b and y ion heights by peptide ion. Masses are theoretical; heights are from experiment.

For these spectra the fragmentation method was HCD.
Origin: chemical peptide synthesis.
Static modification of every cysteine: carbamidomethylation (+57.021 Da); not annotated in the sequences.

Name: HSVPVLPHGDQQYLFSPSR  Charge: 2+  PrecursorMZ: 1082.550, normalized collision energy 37
175.12, 170 y1
225.10, 709 b2
324.17, 450 b3
359.20, 90 y3
446.24, 100 y4
520.29, 140 b5
593.30, 80 y5
633.37, 70 b6
706.39, 80 y6
717.84, 260 y12^2+
766.37, 120 y13^2+
869.45, 80 y7
1125.57, 400 y9
1297.62, 320 y11
1434.68, 80 y12
1531.73, 999 y13
1644.81, 130 y14
1840.93, 250 y16

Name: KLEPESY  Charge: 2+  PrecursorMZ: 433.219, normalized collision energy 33
182.08, 999 y1
242.19, 70 b2
269.11, 320 y2
371.23, 370 b3
468.28, 80 b4
495.21, 100 y4
597.32, 210 b5
684.36, 140 b6

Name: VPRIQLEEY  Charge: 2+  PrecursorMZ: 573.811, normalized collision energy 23
182.08, 480 y1
197.13, 10 b2
311.12, 270 y2
353.23, 30 b3
354.23, 40 b6^2+
418.75, 230 b7^2+
440.17, 60 y3
466.31, 40 b4
483.27, 689 b8^2+
524.28, 120 y8^2+
553.25, 70 y4
594.37, 210 b5
681.31, 20 y5
707.46, 310 b6
794.39, 10 y6
836.50, 999 b7
950.49, 30 y7
965.54, 659 b8
1047.55, 100 y8